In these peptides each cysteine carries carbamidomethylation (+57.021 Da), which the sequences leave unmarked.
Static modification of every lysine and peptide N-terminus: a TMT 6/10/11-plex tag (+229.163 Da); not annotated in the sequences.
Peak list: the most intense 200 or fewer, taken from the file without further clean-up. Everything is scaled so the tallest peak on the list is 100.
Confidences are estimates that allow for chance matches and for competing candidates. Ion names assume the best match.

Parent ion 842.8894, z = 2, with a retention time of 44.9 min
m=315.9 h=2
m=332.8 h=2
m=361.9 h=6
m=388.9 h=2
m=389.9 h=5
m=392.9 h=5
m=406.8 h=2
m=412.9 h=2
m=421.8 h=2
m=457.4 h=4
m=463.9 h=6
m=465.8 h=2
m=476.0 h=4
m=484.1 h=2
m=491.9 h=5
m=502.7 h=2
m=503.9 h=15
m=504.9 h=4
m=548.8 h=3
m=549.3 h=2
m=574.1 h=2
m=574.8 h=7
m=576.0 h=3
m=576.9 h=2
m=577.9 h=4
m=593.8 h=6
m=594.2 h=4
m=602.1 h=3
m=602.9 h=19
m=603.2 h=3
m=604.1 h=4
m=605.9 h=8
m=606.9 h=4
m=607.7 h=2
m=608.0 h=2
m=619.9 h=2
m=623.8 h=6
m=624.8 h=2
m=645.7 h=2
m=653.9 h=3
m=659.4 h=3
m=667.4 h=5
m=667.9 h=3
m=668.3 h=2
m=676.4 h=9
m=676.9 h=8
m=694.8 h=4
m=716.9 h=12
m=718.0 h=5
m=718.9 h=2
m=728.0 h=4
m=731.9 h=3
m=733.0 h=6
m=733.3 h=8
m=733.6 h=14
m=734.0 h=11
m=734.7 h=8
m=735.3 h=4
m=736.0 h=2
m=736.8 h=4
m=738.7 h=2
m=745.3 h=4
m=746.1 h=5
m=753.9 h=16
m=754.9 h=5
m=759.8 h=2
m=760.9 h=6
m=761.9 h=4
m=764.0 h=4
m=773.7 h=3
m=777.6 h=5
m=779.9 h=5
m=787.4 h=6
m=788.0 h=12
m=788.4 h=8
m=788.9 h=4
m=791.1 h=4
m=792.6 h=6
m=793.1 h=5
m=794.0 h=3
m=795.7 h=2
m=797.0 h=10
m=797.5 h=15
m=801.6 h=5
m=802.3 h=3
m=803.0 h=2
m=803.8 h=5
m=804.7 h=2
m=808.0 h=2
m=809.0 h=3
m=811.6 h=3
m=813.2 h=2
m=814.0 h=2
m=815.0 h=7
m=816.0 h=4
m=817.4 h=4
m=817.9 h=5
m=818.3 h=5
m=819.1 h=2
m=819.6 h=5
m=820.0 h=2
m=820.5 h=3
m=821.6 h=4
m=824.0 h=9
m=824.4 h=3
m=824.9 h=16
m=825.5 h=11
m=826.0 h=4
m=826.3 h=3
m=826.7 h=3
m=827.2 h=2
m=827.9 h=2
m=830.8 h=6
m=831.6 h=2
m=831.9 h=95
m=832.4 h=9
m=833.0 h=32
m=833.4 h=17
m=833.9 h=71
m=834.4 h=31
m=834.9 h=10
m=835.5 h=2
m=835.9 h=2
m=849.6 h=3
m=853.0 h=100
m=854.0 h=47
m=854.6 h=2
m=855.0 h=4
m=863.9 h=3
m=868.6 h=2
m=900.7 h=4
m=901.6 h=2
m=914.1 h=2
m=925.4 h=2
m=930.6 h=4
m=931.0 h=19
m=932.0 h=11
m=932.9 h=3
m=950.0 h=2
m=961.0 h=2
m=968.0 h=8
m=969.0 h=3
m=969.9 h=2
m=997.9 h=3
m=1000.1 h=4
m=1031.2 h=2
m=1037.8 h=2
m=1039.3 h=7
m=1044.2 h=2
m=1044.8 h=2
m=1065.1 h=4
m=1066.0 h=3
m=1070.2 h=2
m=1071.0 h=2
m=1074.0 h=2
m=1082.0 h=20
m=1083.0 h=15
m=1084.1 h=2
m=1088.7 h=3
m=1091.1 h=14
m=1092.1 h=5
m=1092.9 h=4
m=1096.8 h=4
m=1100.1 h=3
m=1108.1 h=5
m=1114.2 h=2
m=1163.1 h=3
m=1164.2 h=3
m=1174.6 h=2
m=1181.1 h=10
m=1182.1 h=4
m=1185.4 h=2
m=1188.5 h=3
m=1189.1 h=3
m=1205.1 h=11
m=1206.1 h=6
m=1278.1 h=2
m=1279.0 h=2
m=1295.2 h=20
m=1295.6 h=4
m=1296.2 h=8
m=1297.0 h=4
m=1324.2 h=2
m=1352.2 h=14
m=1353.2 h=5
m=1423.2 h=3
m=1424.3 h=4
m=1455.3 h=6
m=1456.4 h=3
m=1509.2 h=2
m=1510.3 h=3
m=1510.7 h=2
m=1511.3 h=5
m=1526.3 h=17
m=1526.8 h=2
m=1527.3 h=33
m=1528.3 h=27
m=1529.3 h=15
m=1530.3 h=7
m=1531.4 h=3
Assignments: y3 332.8 | y6 753.9 | y7 853.0 | y8 968.0 | y9 1082.0 | y10 1181.1 | y11 1295.2 | b2 503.9 | b3 602.9 | b4 716.9 | b5 831.9 | b6 931.0 | b7 1091.1 | b8 1205.1 | b9 1352.2 | b10 1423.2 | b11 1510.3 | y8-H2O 950.0 | y9-NH3 1065.1 | y10-H2O 1163.1 | b5-H2O 814.0 | b5-NH3 815.0 | b6-NH3 914.1 | a1 361.9 | p-H2O++ 833.9 | p-NH3++ 834.4 | b2 13C 504.9 | b4 13C 718.0 | y6 13C 754.9 | b5-NH3 13C 816.0 | y7 13C 854.0 | b6 13C 932.0 | y8 13C 969.0 | y9-NH3 13C 1066.0 | y9 13C 1083.0 | b7 13C 1092.1 | y10 13C 1182.1 | b8 13C 1206.1 | b9 13C 1353.2
First choice: CNVNDVCNFASR
Match probability: 99%
Modified residues: only the fixed ones | Chemical formula: C65[13C]4H110N21[15N]O23S2 | Mass error: -1.0 ppm | Bonds covered: 11 of 11 | Protein: Collagen alpha-3(IV) chain (COL4A3, Q01955) | Position in protein: 1505-1516 | Organism: Homo sapiens | Specificity: one end was not made by the enzyme | Stretches of unproven order: none

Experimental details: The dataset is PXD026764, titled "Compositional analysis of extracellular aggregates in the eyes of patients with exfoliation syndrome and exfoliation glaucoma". The sample is from Homo sapiens. Sample conditions: material: lens capsule; fraction: 21% acetonitrile elution step. The sample was digested using trypsin. For these measurements the instrument was Orbitrap Fusion and fragmentation was done by CID. Fragment tolerance: 0.5 m/z.